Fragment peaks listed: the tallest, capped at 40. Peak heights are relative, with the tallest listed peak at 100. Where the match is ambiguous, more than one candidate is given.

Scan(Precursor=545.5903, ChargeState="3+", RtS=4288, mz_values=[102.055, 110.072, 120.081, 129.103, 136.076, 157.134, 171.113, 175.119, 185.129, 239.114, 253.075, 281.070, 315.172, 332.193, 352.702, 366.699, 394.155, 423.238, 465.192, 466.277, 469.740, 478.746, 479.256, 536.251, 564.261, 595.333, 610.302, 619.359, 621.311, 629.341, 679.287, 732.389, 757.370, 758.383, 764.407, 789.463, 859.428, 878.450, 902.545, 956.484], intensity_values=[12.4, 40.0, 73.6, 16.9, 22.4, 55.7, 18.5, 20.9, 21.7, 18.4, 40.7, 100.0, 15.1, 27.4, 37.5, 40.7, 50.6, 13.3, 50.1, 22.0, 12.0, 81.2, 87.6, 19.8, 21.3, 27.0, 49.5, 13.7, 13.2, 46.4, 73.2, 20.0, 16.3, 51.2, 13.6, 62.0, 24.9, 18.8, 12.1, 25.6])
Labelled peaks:
m/z 102.055: imm. E
m/z 110.072: imm. H
m/z 136.076: imm. Y
m/z 157.134: LA-CO internal
m/z 171.113: AV internal
m/z 175.119: y1
m/z 185.129: LA internal
m/z 253.075: a2
m/z 281.070: b2
m/z 315.172: y4²⁺
m/z 394.155: b3
m/z 465.192: b4
m/z 466.277: y3
m/z 469.740: y7-H2O²⁺
m/z 478.746: y7²⁺
m/z 564.261: b5
m/z 621.311: y10²⁺
m/z 629.341: y4
m/z 679.287: b6
m/z 758.383: y5
m/z 859.428: y6
m/z 956.484: y7
Candidate: C(pyrocam)HLAVDPTEYYKR - 75%
Observed mass: 1633.749 Da

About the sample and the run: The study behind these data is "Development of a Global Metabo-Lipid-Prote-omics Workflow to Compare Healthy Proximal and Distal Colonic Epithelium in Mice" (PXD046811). Source species: Mus musculus. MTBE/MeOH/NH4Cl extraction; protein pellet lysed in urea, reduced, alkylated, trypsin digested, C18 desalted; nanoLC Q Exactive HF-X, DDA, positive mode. Digestion enzyme: trypsin. Acquired on Q Exactive HF-X with HCD.